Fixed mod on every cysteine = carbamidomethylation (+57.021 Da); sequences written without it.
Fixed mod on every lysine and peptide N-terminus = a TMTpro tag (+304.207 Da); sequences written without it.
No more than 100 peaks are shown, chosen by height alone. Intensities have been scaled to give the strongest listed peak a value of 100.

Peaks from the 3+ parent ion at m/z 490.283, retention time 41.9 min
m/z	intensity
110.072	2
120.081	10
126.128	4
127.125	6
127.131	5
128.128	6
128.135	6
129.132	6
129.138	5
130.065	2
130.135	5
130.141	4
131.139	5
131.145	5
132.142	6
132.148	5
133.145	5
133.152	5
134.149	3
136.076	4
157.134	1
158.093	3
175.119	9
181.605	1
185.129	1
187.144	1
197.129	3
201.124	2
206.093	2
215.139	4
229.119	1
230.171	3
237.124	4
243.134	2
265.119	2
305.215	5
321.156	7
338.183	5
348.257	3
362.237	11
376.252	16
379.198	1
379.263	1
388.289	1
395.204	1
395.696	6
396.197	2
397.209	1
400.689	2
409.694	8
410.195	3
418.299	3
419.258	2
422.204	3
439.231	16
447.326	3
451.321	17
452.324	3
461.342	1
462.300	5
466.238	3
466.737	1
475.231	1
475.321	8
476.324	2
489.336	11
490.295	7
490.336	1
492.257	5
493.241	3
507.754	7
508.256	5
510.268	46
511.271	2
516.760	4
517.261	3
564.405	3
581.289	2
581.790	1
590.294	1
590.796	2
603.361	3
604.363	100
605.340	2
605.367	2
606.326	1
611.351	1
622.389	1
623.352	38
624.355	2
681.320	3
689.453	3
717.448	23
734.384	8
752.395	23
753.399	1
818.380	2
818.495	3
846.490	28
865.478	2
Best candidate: ALDIEIATYR
Estimated confidence: possible, 50%
Alternatives: ALDLEIATYR, possible, 50%
Precursor neutral mass: 1467.827 Da
Peak annotations under the best match: y1 175.119, y2 338.183, y3 439.231, y4 510.268, y5 623.352, y6 752.395, y7 865.478, b1 376.252, b3 604.363, b4 717.448, b5 846.490, y1-NH3 158.093, y2-NH3 321.156, y3-NH3 422.204, y4-H2O 492.257, y4-NH3 493.241, y5-H2O 605.340, y5-NH3 606.326, y6-H2O 734.384, a1 348.257, a2 461.342, a4 689.453, a5 818.495, IA-CO internal 157.134, IA internal 185.129, LD-CO internal 201.124, IE-CO internal 215.139, LD internal 229.119, TY-CO internal 237.124, IE internal 243.134, TY internal 265.119, imm. Y 136.076, intact tag 305.215, reporter ion 126.128, reporter ion 127.125, reporter ion 127.131, reporter ion 128.128, reporter ion 128.135, reporter ion 129.132, reporter ion 129.138, reporter ion 130.135, reporter ion 130.141, reporter ion 131.139, reporter ion 131.145, reporter ion 132.142, reporter ion 132.148, reporter ion 133.145, reporter ion 133.152, reporter ion 134.149, y4 iso1 511.271, b3 iso1 605.367, y5 iso1 624.355, y6 iso1 753.399

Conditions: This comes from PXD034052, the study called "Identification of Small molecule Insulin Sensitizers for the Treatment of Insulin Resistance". Origin (species): Mus musculus. Sample conditions: multiplex: pooled TMTpro-16plex channels of mixed experimental conditions. Peptides were generated by digestion with trypsin. Recorded with HCD fragmentation (instrument: Orbitrap Eclipse).